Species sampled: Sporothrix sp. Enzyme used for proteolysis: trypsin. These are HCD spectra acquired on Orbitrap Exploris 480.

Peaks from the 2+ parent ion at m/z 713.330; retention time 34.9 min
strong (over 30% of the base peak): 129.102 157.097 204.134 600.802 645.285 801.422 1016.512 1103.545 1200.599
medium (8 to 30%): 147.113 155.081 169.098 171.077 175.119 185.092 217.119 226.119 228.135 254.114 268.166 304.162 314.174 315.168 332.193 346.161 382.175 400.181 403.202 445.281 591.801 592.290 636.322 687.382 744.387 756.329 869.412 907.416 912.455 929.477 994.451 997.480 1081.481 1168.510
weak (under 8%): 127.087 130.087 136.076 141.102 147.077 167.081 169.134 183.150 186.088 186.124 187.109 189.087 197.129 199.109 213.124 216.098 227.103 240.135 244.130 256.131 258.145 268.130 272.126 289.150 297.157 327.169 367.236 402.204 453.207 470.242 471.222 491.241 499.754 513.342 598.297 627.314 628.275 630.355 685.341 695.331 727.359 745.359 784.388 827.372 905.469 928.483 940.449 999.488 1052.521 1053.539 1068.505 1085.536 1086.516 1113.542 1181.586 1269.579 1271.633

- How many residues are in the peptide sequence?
  13 residues in total.

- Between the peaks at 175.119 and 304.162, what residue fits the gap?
  The distance between the peaks is 129.043, which fits the residue mass of glutamate (E), 129.043.

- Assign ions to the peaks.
  175.119: y1 +R
304.162: y2 +E
645.285: y5 +PED
907.416: y7 +YV
994.451: y8 +S
1081.481: y9 +S
1168.510: y10 +S
157.097: b2 +GV
258.145: b3 +T
240.135: b3-H2O
327.169: b4-H2O
129.102: a2
136.076: Y immonium

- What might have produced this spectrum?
  GVTSSSYVPEDER 99%

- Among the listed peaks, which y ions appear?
  y1, y2, y5, y7, y8, y9 and y10.

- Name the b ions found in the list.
  b2 and b3.

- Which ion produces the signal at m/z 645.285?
  The annotation at m/z 645.285 is y5, which stands for the last 5 residues (PEDER), charge 1+.